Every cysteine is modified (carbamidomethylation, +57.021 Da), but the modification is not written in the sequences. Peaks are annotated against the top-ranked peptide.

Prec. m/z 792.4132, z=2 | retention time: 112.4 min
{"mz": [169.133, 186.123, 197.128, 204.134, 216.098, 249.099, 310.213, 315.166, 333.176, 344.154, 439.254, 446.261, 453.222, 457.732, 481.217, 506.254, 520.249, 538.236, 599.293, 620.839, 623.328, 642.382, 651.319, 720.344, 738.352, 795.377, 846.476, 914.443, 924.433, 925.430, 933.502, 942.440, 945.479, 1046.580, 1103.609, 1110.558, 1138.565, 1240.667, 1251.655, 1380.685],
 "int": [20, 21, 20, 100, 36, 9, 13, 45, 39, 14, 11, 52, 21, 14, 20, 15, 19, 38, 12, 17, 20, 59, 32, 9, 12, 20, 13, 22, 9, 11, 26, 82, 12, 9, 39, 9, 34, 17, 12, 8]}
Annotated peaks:
204.13 → y2
333.18 → y3
446.26 → y4
642.38 → y6
846.48 → y8
933.50 → y9
1046.58 → y10
1103.61 → y11
1240.67 → y12
620.84 → y12++
216.10 → b2
344.15 → b3
481.22 → b4
538.24 → b5
651.32 → b6
738.35 → b7
795.38 → b8
942.44 → b9
520.25 → b10++
1138.57 → b11
1251.66 → b12
1380.69 → b13
186.12 → y2-H2O
315.17 → y3-H2O
720.34 → b7-H2O
924.43 → b9-H2O
453.22 → a4
623.33 → a6
914.44 → a9
169.13 → internal PV-CO
197.13 → internal PV
310.21 → internal PVL
439.25 → internal PVLE
Possible peptides:
#1 SQQHGISGFPVLEGK (near certain)
Modifications: none
Elemental formula: C70H110N20O22
Monoisotopic mass: 1582.8104 Da
Share of listed intensity explained: 92%
Bond coverage: 12 of 14
Source protein: Inosine-5'-monophosphate dehydrogenase (guaB, Q1LND2)
Measured neutral mass: 1582.812 Da
Peptide ends: one end was not made by the enzyme

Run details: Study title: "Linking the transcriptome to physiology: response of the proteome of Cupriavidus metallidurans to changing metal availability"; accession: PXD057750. organism=Cupriavidus metallidurans CH34. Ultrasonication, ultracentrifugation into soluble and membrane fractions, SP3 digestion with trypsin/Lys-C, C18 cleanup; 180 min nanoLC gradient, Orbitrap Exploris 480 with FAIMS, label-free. Experimental condition: medium: Tris-buffered mineral salt medium with sodium gluconate. Proteins were cut into peptides with trypsin. Instrument: Orbitrap Exploris 480, HCD.